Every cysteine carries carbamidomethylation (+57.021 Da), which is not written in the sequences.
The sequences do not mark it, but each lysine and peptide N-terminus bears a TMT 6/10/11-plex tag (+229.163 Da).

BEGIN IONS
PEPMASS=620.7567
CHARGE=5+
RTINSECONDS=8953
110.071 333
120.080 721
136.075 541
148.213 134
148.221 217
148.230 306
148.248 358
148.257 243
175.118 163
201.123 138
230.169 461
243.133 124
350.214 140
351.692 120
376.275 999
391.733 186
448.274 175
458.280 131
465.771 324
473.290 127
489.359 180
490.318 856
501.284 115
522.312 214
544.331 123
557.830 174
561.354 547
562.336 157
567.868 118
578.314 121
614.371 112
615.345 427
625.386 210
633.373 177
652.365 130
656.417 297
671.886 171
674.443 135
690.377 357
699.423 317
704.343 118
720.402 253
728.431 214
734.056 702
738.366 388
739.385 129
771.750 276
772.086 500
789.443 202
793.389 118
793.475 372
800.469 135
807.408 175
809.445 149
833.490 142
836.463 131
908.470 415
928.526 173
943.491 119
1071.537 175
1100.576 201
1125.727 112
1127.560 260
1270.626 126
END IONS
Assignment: AEIIHHLADLLTDQRDEILLANK
Certainty: 0.99
Modifications: only the fixed ones; Species: Felis catus
Matched peaks:
376.275 → y1
490.318 → y2
734.056 → b17^3+
561.354 → y3
772.086 → b18^3+ isotope
230.169 → whole tag
615.345 → b9^2+
793.475 → b5
110.071 → Imm-H
465.771 → b6^2+
656.417 → b4
771.750 → b18^3+
728.431 → b11^2+
522.312 → b7^2+
1100.576 → b17^2+
557.830 → b8^2+
671.886 → b10^2+
809.445 → b19^3+
674.443 → y4
836.463 → b13^2+
473.290 → y2-NH3
243.133 → int. EI
544.331 → y3-NH3

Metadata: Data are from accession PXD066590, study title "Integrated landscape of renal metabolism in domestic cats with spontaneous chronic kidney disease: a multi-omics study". Material from Felis catus was analysed. Sample details: material: kidney cortex. enzyme=trypsin. Note that the instrument was Orbitrap Fusion Lumos.